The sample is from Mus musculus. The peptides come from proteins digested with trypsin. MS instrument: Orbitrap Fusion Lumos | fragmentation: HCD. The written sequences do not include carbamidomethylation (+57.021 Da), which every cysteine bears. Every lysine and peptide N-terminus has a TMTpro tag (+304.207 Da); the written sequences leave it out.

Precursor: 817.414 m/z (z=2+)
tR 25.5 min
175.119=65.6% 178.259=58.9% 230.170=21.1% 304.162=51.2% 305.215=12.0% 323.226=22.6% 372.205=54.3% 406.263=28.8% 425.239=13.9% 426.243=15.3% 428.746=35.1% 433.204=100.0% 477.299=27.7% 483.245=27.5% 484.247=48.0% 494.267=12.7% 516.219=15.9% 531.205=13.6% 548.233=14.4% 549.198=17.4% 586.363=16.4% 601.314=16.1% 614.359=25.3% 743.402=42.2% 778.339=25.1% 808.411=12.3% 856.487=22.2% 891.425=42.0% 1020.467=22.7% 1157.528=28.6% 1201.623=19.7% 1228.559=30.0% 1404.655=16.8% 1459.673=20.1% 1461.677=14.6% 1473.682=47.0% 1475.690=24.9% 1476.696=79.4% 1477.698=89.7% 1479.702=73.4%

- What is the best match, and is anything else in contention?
  TAHEIMVDEER (confident, 99%)

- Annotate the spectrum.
  y(1) (175.119), y(2) (304.162), intact tag (305.215), b(1) (406.263), b(5)++ (428.746), y(3) (433.204), b(2) (477.299), b(6)++ (494.267), y(4)-NH3 (531.205), y(4) (548.233), a(3) (586.363), b(8)++ (601.314), b(3) (614.359), b(4) (743.402), y(6) (778.339), prec-H2O++ (808.411), b(5) (856.487), y(7) (891.425), y(8) (1020.467), y(9) (1157.528), b(8) (1201.623), y(10) (1228.559)

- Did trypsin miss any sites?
  The peptide contains none.

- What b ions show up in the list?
  b1, b2, b3, b4, b5, b6 and b8.

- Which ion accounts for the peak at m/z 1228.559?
  m/z 1228.559, ion y(10), the last 10 residues (AHEIMVDEER), charge 1+.